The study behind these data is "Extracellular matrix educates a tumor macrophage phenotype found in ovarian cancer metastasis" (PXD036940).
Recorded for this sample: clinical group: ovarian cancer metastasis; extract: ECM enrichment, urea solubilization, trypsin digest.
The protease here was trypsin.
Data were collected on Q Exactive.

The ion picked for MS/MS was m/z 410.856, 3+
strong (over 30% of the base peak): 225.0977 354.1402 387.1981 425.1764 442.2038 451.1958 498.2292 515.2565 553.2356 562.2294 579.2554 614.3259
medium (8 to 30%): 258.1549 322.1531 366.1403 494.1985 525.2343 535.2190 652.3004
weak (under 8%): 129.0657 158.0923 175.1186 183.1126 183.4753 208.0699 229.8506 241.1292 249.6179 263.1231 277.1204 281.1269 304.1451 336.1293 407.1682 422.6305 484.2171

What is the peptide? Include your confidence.
1. SHEAQVQEM[Oxidation]R (0.99)

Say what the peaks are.
y1-NH3+ at 158.0923, y1+ at 175.1186, b2+ at 225.0977, y2-CH4SO+ at 258.1549, b5++ at 277.1204, y4-H2O++ at 281.1269, y2-H2O+ at 304.1451, y2+ at 322.1531, b3-H2O+ at 336.1293, b3+ at 354.1402, y3-CH4SO+ at 387.1981, b4-H2O+ at 407.1682, b4+ at 425.1764, y3+ at 451.1958, y4-CH4SO+ at 515.2565, b5-H2O+ at 535.2190, b5+ at 553.2356, y4-NH3+ at 562.2294, y4+ at 579.2554, y5-CH4SO+ at 614.3259, b6+ at 652.3004